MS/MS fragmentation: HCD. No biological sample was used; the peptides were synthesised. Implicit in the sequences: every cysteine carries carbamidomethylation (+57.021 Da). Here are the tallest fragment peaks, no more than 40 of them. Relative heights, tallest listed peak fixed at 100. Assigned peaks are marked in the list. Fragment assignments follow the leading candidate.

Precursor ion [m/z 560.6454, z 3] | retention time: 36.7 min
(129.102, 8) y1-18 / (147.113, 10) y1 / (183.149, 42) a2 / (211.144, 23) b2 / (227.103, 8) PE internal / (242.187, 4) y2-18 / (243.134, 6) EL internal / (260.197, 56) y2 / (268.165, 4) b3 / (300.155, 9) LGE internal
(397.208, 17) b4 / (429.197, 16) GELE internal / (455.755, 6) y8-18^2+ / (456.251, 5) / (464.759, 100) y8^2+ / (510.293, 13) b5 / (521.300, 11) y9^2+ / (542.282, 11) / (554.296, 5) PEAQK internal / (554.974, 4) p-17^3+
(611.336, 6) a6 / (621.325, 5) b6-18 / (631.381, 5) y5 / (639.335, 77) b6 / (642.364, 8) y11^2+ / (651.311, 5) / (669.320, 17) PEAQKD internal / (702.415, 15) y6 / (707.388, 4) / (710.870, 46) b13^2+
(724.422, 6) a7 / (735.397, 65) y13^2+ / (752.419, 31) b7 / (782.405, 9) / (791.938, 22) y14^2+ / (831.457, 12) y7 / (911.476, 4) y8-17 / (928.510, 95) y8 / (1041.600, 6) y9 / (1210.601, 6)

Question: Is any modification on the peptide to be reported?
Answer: No modifications to list.

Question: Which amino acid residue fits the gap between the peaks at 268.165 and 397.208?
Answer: Between the peaks lies a gap of 129.043, matching glutamate (E), for which the residue mass is 129.043.

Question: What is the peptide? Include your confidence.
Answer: PLGELEIPEAQKDLK [near certain, 99%]